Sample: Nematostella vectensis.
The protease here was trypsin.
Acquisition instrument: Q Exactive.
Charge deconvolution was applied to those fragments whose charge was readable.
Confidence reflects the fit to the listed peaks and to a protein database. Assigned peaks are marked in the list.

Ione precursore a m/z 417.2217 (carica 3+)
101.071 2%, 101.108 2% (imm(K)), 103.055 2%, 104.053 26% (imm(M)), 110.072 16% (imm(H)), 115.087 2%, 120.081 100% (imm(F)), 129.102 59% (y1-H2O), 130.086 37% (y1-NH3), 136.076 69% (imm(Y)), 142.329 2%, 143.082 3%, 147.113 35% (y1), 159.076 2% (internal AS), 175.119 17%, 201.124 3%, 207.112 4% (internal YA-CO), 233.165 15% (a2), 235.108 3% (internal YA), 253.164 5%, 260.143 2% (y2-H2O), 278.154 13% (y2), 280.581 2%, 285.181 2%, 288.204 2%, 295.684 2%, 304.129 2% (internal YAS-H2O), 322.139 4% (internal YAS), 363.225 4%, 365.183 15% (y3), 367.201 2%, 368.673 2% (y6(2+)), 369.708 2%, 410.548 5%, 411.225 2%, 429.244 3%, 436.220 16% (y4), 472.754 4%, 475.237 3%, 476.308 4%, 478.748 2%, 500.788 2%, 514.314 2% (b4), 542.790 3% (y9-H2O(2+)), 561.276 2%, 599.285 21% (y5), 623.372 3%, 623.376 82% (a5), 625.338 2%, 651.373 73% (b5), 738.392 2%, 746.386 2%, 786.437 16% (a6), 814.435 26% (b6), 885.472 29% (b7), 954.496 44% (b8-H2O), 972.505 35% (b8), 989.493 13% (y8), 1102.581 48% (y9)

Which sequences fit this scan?
FLRPHYASMK
Confidence: 0.99

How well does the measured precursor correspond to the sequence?
The m/z calculates to 417.2219, so the error is -0.4 ppm.

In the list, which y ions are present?
y1, y2, y3, y4, y5, y6, y8 and y9.